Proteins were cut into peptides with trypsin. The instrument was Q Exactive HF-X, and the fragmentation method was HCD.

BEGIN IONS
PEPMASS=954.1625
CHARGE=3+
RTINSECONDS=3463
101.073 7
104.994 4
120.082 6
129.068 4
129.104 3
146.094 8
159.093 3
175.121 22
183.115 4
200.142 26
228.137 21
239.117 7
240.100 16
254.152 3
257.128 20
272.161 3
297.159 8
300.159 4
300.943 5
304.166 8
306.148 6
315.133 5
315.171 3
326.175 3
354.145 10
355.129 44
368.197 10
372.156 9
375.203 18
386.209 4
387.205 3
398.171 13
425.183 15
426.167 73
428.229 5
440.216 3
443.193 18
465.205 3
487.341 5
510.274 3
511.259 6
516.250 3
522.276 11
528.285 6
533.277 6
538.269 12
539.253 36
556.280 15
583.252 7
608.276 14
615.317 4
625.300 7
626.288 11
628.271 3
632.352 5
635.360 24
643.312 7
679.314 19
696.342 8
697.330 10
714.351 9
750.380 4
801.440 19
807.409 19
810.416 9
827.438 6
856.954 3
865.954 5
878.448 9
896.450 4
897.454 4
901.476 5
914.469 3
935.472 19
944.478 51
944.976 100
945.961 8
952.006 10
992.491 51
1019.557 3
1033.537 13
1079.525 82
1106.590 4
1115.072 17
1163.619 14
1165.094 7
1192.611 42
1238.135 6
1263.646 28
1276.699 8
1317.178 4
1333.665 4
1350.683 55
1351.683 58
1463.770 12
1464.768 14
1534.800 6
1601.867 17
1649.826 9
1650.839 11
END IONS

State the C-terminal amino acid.
R (arginine).

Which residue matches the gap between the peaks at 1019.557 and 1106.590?
Observed 87.033, residue mass 87.032, matched to serine (S).

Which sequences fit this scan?
NLSAFVYYTAEPDILGSTTQSDALKR
Confidence: 99%

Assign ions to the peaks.
mz,ion
175.121,y1
487.341,y4
1019.557,y9
1106.590,y10
1163.619,y11
1276.699,y12
1601.867,y15
801.440,y15 2+
865.954,y16 2+
901.476,y17 2+
952.006,y18 2+
1033.537,y19 2+
1115.072,y20 2+
1238.135,y22 2+
1317.178,y24 2+
228.137,b2
315.171,b3
386.209,b4
533.277,b5
632.352,b6
856.954,y16-H2O 2+
297.159,b3-H2O
368.197,b4-H2O
516.250,b5-NH3
615.317,b6-NH3
200.142,a2
101.073,Q immonium
120.082,F immonium
Another precursor seems to contribute: QQDALSALSGGAGDLFAER (2+, m/z 953.48): b2 257.128, y2 304.166, b3 372.156, y3 375.203, b4 443.193, y4 522.276, b5 556.280, y5 635.360, b6 643.312, b7 714.351, y7 807.409, b8 827.438, y8 878.448, b9 914.469, y9 935.472, y10 992.491, y11 1079.525, y12 1192.611, y13 1263.646, y14 1350.683, y15 1463.770, y16 1534.800, y17 1649.826